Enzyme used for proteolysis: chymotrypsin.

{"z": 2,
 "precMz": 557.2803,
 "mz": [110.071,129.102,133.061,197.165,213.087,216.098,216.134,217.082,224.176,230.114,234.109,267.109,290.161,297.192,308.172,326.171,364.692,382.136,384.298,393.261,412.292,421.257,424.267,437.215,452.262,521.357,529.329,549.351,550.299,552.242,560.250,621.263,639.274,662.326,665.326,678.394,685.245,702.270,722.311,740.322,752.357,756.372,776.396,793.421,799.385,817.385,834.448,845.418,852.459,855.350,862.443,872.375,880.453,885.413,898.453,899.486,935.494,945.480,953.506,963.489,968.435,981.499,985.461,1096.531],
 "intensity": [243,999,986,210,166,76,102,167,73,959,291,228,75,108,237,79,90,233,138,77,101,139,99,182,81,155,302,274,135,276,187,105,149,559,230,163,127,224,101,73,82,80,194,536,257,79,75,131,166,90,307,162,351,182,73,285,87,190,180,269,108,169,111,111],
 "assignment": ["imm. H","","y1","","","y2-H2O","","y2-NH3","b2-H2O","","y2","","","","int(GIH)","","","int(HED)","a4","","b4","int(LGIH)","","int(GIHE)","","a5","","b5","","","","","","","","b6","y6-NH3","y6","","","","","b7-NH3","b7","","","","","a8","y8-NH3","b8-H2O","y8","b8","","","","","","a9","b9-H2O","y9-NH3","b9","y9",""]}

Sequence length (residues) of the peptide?
It contains 10 residues.

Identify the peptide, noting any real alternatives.
KLGIHEDSTN [high, 99%]

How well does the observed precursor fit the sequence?
A theoretical m/z of 557.2804 puts the error at -0.1 ppm.

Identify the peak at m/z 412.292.
m/z 412.292 is identified as b4, representing the first 4 residues (KLGI), charge 1+.

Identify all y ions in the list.
y1, y2, y6, y8 and y9.